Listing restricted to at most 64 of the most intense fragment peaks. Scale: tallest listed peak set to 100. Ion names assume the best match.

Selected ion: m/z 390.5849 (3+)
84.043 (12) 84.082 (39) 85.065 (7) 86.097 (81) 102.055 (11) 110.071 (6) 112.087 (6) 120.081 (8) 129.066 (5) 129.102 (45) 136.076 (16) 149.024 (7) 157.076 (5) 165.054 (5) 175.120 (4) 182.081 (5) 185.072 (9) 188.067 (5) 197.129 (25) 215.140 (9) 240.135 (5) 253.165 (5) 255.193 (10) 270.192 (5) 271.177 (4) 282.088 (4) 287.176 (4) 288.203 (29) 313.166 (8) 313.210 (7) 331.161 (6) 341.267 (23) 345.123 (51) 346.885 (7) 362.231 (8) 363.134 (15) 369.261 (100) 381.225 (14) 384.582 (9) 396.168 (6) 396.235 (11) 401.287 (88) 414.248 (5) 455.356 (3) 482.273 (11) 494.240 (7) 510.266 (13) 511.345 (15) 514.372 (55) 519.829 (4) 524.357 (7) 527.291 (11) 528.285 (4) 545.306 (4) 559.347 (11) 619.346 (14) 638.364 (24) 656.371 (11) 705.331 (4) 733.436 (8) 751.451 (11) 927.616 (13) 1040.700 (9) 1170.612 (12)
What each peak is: [(288.203, "y_2 +RL"), (401.287, "y_3 +I"), (514.372, "y_4 +L"), (927.616, "y_7 +REK"), (1040.700, "y_8 +I"), (528.285, "b_4"), (656.371, "b_5 +K"), (519.829, "b_8++ +LIR"), (270.192, "y_2-H2O"), (271.177, "y_2-NH3"), (381.225, "b_3-H2O"), (510.266, "b_4-H2O"), (638.364, "b_5-H2O"), (751.451, "b_6-H2O"), (102.055, "a_1"), (215.140, "a_2"), (384.582, "prec-H2O+++"), (396.235, "int(REK-H2O)"), (414.248, "int(REK)"), (84.082, "imm(K-NH3)"), (86.097, "imm(L/I)"), (112.087, "imm(R-NH3)")]
Call: EIREKLIRL (0.99)
Mods: none
Formula: C52H96N16O14
Calculated mass: 1168.7292 Da
Precursor error: +3.1 ppm
Cleavages seen: 7 of 8
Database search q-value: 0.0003
Source protein: Protein Hook homolog 3 (HOOK3, Q86VS8)
Order not shown by the fragments: R3-E4

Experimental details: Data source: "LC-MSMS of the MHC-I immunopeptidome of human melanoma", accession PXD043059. The sample was taken from Homo sapiens. Conditions of this sample: extract: MHC class I immunoprecipitated peptides. No protease digestion was performed before the peptides were measured. Mass spectrometer: orbitrap.